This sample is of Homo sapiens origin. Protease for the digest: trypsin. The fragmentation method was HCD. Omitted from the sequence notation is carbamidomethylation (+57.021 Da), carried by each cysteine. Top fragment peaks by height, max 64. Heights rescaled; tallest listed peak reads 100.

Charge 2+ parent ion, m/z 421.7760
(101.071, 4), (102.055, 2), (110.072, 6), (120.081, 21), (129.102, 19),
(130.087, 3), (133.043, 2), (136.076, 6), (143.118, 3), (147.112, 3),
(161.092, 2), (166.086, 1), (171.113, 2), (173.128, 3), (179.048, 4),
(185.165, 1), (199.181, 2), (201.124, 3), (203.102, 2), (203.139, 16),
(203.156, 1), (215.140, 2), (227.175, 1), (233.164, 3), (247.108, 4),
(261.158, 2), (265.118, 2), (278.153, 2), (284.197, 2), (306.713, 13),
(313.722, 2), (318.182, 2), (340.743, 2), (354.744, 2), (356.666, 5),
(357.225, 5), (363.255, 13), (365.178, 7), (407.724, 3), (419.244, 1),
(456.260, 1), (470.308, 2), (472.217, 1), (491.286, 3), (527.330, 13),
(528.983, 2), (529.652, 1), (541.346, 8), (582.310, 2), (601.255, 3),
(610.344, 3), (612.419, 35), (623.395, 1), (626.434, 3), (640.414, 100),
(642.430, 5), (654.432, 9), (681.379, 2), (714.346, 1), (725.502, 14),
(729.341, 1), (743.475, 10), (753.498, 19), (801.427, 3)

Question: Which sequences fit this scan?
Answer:
- VTRLGLLA | 0.99

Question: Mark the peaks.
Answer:
640.414: b6
612.419: a6
753.498: b7
203.139: y2
725.502: a7
527.330: b5
743.475: y7
642.430: y6
357.225: b3
173.128: a2
201.124: b2
143.118: internal-LG-28
470.308: b4
284.197: internal-LGL
171.113: internal-LG
199.181: internal-LL-28
227.175: internal-LL

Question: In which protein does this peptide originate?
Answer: Alpha-1-syntrophin (SNTA1, Q13424), residues 498 to 505.

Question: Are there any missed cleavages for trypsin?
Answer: 1 in total, after R3.

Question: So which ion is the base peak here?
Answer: What appears at m/z 640.414 is b6, namely the first 6 residues (VTRLGL), charge 1+.

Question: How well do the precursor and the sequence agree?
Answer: Calculation gives m/z 421.7765, hence an error of -1.3 ppm.